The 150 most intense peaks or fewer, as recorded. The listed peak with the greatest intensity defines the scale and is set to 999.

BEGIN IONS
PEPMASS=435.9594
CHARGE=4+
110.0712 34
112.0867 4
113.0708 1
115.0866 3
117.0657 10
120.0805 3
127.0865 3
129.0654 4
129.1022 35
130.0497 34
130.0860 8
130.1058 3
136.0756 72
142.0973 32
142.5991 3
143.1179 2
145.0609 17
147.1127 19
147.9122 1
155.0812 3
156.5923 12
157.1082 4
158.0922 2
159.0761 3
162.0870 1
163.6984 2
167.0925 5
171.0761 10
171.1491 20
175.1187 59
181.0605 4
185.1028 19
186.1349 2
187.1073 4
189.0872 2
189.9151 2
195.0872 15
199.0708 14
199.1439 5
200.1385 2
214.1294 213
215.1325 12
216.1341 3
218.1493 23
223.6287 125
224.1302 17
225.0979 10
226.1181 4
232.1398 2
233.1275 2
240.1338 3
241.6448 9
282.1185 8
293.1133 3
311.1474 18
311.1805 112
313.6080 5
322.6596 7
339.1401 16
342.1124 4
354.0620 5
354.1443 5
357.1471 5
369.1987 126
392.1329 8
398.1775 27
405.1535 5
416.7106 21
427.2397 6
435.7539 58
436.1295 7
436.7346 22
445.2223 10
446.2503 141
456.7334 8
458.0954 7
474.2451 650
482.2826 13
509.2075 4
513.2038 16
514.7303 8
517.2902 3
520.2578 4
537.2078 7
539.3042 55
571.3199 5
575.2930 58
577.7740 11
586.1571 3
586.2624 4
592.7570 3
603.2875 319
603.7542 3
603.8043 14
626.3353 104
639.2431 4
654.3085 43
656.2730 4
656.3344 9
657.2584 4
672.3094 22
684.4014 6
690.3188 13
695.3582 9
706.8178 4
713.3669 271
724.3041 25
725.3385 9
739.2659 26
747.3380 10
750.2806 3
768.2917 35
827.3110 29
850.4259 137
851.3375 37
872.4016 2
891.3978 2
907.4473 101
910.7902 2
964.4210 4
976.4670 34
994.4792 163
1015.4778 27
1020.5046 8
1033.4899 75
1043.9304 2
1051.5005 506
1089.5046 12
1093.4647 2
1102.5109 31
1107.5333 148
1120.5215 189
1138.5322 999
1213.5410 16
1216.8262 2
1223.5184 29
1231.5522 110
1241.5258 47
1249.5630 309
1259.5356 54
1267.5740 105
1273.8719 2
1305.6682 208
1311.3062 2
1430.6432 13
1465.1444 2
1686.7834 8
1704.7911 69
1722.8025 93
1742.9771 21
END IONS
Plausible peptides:
  RGPYESGSGHSSGLGHR [99%]
Modified residues: none
Mass error: -0.2 ppm
Backbone bonds with an ion: 15 of 16
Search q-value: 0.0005
Peptide ends: one end was not made by the enzyme
Matched peaks:
110.0712  imm. H
112.0867  imm. R-NH3
117.0657  SG-CO internal
127.0865  GP-CO internal
136.0756  imm. Y
145.0609  SG internal
155.0812  GP internal
156.5923  y2²⁺
157.1082  y1-H2O
158.0922  y1-NH3
167.0925  GH-CO internal
175.1187  y1
185.1028  y3²⁺
186.1349  a2
195.0872  GH internal
214.1294  b2
215.1325  b2 M+1
216.1341  b2 M+2
225.0979  HS internal
241.6448  y4²⁺
282.1185  SGH internal
293.1133  YE internal
311.1805  b3
339.1401  GSGH internal
369.1987  y3
416.7106  y8-H2O²⁺
445.2223  y9-H2O²⁺
446.2503  a4
474.2451  b4
482.2826  y4
514.7303  b10²⁺
539.3042  y5
575.2930  a5
586.2624  b5-NH3
592.7570  b12-H2O²⁺
603.2875  b5
626.3353  y6
672.3094  b6-H2O
690.3188  b6
695.3582  y7-H2O
706.8178  b15-NH3²⁺
713.3669  y7
747.3380  b7
850.4259  y8
891.3978  b9
907.4473  y9
976.4670  y10-H2O
994.4792  y10
1033.4899  y11-H2O
1051.5005  y11
1120.5215  y12-H2O
1138.5322  y12
1241.5258  b13-H2O
1249.5630  y13-H2O
1259.5356  b13
1267.5740  y13
1430.6432  y14

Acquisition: Source organism: Mus musculus. Short-term expanded CD4+ T cells were lysed in n-dodecyl-β-maltoside buffer. Affinity purification was on Strep-Tactin beads with D-biotin elution, then tryptic digestion. Analysis was on an Orbitrap Fusion Lumos using DDA HCD for the spectral library and SWATH-MS for quantification. Sample details: material: CD4+ effector T cells; extract: Strep-Tactin affinity purification of PD-1 complexes. The peptides result from digestion with trypsin. Acquisition was done on Orbitrap Fusion Lumos. Fragments with a clear isotope pattern were recalculated as singly charged ions.